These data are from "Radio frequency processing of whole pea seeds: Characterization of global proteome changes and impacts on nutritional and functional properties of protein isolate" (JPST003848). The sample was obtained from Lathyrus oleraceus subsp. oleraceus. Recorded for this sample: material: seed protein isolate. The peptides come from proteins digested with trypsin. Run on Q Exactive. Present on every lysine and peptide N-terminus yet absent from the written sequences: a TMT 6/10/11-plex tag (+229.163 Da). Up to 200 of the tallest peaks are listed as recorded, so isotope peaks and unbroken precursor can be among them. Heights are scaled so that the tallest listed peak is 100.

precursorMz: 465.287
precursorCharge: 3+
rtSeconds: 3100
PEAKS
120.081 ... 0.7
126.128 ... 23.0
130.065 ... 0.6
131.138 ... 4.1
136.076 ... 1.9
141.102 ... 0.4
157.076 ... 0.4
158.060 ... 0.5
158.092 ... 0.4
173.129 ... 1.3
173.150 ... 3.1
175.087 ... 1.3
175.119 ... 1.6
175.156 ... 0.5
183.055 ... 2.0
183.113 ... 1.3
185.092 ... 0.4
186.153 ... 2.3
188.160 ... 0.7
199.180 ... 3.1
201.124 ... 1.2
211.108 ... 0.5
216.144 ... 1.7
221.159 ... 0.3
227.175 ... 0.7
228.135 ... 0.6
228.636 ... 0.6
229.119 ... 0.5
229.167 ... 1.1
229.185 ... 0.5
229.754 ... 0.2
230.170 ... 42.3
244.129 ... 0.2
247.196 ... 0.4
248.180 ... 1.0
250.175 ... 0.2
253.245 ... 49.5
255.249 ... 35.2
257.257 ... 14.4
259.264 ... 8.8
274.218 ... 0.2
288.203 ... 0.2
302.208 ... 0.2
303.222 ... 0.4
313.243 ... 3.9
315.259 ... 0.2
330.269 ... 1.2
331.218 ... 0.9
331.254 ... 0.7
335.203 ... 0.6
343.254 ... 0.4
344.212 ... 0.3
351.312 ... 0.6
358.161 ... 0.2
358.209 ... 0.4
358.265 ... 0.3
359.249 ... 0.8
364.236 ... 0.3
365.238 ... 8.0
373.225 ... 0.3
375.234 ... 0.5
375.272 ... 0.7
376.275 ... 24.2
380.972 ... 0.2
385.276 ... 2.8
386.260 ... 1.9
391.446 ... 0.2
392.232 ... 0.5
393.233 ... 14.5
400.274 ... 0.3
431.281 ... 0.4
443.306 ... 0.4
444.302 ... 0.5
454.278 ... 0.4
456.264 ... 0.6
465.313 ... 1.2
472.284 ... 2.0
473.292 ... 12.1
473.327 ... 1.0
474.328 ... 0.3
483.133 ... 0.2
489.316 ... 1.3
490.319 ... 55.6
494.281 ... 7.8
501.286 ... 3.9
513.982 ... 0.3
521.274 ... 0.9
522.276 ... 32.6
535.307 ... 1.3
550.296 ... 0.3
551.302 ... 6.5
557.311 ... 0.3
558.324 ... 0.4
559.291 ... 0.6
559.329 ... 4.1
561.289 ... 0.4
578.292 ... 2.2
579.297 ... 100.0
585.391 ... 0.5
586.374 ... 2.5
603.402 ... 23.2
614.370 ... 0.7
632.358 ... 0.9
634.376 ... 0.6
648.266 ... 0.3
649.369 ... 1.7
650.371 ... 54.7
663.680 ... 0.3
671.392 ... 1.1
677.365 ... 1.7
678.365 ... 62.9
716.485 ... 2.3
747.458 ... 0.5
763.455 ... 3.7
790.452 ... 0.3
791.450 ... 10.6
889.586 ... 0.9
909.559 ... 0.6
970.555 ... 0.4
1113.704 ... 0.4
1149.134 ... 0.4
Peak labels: [(126.128, "tag reporter"), (131.138, "tag reporter"), (136.076, "imm(Y)"), (199.180, "int. IL-CO"), (227.175, "int. IL"), (228.135, "int. LN"), (230.170, "whole tag"), (302.208, "y3++"), (358.265, "y1-H2O"), (359.249, "y1-NH3"), (365.238, "a1"), (376.275, "y1"), (393.233, "b1"), (473.292, "y2-NH3"), (490.319, "y2"), (494.281, "a2"), (522.276, "b2"), (551.302, "a3"), (561.289, "b3-H2O"), (579.297, "b3"), (585.391, "y3-H2O"), (586.374, "y3-NH3"), (603.402, "y3"), (650.371, "a4"), (678.365, "b4"), (716.485, "y4"), (763.455, "a5"), (791.450, "b5")]
First choice: YEGVILNK
Estimated confidence: high
Close rivals: -
Mods: only the fixed ones
Elemental formula: C59[13C]8H110N12[15N]2O17
Cleavages seen: 7 of 7